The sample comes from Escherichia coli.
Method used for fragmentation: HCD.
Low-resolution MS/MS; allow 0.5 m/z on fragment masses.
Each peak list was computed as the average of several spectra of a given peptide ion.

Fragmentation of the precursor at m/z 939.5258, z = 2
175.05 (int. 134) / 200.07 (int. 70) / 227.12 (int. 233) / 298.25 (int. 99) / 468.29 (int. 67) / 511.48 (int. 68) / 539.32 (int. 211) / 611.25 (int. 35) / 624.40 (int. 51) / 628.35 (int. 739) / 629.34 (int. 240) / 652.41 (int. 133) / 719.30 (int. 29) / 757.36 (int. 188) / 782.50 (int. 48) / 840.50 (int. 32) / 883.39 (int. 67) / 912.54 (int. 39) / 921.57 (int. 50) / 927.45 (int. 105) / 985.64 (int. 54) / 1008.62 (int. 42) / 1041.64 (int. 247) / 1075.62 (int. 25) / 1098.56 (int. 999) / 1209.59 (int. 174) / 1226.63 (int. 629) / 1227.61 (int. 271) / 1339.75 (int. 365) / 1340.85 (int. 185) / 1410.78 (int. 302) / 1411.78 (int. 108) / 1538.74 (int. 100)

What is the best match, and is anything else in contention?
1. LLLQALQGGGGLEPGLADR	0.99

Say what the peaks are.
175.05 is y1, 628.35 is y6, 757.36 is y7, 927.45 is y9, 1041.64 is y11, 1098.56 is y12, 1226.63 is y13, 1339.75 is y14, 1410.78 is y15, 1538.74 is y16, 883.39 is y18(2+), 227.12 is b2, 468.29 is b4, 539.32 is b5, 652.41 is b6, 1008.62 is b11, 611.25 is y6-17, 1209.59 is y13-17, 511.48 is a5, 624.40 is a6, 629.34 is y6 isotope, 1227.61 is y13 isotope, 1340.85 is y14 isotope, 1411.78 is y15 isotope